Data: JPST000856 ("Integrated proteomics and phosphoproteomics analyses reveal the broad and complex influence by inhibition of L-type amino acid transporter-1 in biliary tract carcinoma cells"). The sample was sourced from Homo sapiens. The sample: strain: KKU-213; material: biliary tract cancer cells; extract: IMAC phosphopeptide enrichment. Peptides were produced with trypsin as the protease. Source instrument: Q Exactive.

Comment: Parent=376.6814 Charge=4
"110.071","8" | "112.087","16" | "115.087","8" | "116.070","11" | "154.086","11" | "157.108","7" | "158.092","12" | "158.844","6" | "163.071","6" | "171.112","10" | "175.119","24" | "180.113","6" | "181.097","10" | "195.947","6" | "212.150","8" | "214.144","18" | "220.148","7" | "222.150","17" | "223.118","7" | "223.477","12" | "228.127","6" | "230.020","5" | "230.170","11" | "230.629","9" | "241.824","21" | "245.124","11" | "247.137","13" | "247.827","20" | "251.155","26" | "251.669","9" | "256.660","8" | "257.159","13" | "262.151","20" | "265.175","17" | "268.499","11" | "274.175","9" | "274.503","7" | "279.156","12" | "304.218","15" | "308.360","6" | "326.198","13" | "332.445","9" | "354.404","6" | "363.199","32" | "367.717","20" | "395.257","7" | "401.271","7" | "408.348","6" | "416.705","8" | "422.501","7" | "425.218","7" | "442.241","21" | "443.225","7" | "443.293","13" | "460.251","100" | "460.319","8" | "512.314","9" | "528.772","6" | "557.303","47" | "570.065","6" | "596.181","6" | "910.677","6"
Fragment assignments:
m/z 175.12: y1+
m/z 262.15: y2+
m/z 363.20: y3+
m/z 460.25: y4+
m/z 230.63: y4++
m/z 557.30: y5+
m/z 279.16: y5++
m/z 443.29: b2+
m/z 222.15: b2++
m/z 157.11: y1-H2O+
m/z 158.09: y1-NH3+
m/z 245.12: y2-NH3+
m/z 442.24: y4-H2O+
m/z 443.23: y4-NH3+
m/z 512.31: b3-H3PO4+
m/z 256.66: b3-H3PO4++
m/z 425.22: b5-H3PO4++
m/z 112.09: Imm-R-NH3
m/z 230.17: tag ion
Putative IDs:
* (tmt)-GRS(ph)RT(ph)PPTSR (99%)
Mods: a TMT 6/10/11-plex tag on the N-terminus, phosphorylation on S3 and phosphorylation on T5; Chemical formula: C52[13C]4H101N20[15N]O23P2; Calculated mass: 1502.6959 Da; Cleavages seen: 6 of 9; Organism: Homo sapiens; Precursor neutral mass: 1502.696 Da